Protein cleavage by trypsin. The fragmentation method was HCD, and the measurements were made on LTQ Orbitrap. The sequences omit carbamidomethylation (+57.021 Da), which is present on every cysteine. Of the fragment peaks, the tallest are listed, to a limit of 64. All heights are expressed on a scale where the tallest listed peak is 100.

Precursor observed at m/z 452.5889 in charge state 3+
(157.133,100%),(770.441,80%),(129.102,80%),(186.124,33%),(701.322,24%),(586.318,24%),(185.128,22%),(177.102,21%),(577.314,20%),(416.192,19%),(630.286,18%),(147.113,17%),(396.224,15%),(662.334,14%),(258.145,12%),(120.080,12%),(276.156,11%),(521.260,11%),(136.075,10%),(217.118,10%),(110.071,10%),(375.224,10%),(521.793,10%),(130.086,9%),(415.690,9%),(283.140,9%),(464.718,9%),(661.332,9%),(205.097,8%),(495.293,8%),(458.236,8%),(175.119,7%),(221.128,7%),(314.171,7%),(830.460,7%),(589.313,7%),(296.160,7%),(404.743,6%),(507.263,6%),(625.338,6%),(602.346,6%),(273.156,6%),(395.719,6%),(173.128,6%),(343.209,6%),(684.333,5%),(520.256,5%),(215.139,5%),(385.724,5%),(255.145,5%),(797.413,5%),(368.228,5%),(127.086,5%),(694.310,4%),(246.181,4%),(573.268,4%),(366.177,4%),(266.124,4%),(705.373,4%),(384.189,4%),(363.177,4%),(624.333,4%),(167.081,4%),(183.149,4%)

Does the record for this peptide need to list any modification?
No reportable modification.

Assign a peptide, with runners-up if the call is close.
  AIESGKPANIVEK [very strong, 99%]

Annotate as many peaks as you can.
[(129.102, "y1-H2O"), (130.086, "y1-NH3"), (147.113, "y1"), (157.133, "a2"), (185.128, "b2"), (186.124, "internal GK"), (255.145, "internal SGK-H2O"), (258.145, "y2-H2O"), (273.156, "internal SGK"), (276.156, "y2"), (283.140, "internal PAN"), (296.160, "b3-H2O"), (314.171, "b3"), (375.224, "y3"), (385.724, "y7++"), (396.224, "internal PANI"), (495.293, "internal PANIV"), (521.793, "y10++"), (577.314, "y11-H2O++"), (586.318, "b6"), (602.346, "y5"), (624.333, "internal PANIVE"), (770.441, "y7")]